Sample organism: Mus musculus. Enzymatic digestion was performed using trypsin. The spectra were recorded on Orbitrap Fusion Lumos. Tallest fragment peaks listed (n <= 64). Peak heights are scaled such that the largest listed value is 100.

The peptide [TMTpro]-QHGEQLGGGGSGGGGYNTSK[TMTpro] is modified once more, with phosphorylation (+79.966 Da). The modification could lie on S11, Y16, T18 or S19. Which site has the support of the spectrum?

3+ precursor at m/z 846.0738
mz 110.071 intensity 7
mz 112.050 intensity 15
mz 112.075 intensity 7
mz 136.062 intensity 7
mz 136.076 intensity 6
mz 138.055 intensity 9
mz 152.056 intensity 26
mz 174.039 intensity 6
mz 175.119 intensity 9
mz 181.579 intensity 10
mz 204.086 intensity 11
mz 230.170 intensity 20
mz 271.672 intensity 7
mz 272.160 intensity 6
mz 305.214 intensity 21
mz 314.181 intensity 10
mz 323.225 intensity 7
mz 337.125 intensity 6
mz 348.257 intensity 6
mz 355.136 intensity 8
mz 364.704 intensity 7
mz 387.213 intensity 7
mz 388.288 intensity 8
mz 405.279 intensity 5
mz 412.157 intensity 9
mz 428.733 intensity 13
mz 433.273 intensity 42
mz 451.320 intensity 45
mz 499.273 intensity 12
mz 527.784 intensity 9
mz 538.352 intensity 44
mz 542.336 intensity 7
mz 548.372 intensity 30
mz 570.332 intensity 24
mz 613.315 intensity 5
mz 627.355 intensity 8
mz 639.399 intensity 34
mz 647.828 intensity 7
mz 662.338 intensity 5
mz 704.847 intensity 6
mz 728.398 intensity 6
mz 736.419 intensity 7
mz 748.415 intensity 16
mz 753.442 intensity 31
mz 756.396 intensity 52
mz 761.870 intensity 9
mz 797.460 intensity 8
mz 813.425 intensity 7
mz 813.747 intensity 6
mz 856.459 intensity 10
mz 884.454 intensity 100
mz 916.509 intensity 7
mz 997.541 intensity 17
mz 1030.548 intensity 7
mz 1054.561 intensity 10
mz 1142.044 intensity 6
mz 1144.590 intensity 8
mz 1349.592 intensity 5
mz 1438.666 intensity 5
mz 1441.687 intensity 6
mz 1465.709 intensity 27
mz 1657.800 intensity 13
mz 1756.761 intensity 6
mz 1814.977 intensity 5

Assigned site S11: [TMTpro]-QHGEQLGGGGS[Phospho]GGGGYNTSK[TMTpro]. The ion evidence from y5+ at 916.509, y7+ at 1030.548 and y9+ at 1144.590 matches a modified S11 and not a modification on Y16. Modification at S11 explains y3+ at 639.399, y4+ at 753.442 and y9+ at 1144.590; modification at T18 does not. The modification must be on S11, not on S19, to fit y2+ at 538.352, y3+ at 639.399 and y4+ at 753.442.

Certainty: 99%
Annotated peaks: immonium H at 110.071 | immonium Y at 136.076 | tag ion at 305.214 | b3++ at 314.181 | a1+ at 405.279 | b1+ at 433.273 | y1+ at 451.320 | b6++ at 499.273 | b7++ at 527.784 | y2+ at 538.352 | a2+ at 542.336 | b2+ at 570.332 | b10++ at 613.315 | b3+ at 627.355 | y3+ at 639.399 | b11-H3PO4++ at 647.828 | b13-H3PO4++ at 704.847 | a4+ at 728.398 | y4-NH3+ at 736.419 | y4+ at 753.442 | b4+ at 756.396 | b15-H3PO4++ at 761.870 | a5+ at 856.459 | b5+ at 884.454 | y5+ at 916.509 | b6+ at 997.541 | y7+ at 1030.548 | b7+ at 1054.561 | y9+ at 1144.590 | y14-H3PO4+ at 1441.687 | b14-H3PO4+ at 1465.709